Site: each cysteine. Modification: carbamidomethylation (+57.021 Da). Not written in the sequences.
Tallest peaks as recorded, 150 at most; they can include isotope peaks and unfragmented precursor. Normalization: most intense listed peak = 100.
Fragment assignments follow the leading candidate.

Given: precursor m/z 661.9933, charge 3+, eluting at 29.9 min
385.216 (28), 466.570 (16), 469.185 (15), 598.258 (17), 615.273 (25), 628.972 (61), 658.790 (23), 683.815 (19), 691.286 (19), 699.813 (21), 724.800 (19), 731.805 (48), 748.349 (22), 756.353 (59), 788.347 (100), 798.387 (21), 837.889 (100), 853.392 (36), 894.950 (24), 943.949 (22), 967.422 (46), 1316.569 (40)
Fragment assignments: y3 at 385.22, y5 at 615.27, y7 at 853.39, y8 at 967.42, y12(2+) at 731.81, y13(2+) at 788.35, y14(2+) at 837.89, y16(3+) at 628.97, y13-CH4SO(2+) at 756.35
Rank 1: VPLVLM[Oxidation]NSFNTHDDTHK (90%)
Mods: oxidation on M6 | Chemical formula: C86H134N24O28S | Calculated monoisotopic mass: 1982.9520 Da | Mass error: +3.1 ppm | Matched intensity: 65% | Backbone bonds with an ion: 8 of 16 | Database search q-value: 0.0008

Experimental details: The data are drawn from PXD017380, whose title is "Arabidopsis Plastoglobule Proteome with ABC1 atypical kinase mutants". Taxonomy: Arabidopsis thaliana. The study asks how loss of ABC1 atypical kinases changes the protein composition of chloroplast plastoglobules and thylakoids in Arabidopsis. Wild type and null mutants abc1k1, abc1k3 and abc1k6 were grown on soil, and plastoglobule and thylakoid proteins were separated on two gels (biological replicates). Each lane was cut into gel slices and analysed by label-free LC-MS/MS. The sample: strain: Col-0; time: 2.5 weeks growth; medium: soil, 16 hour photoperiod. Digestion enzyme: trypsin. Tandem mass spectra were obtained on Q Exactive.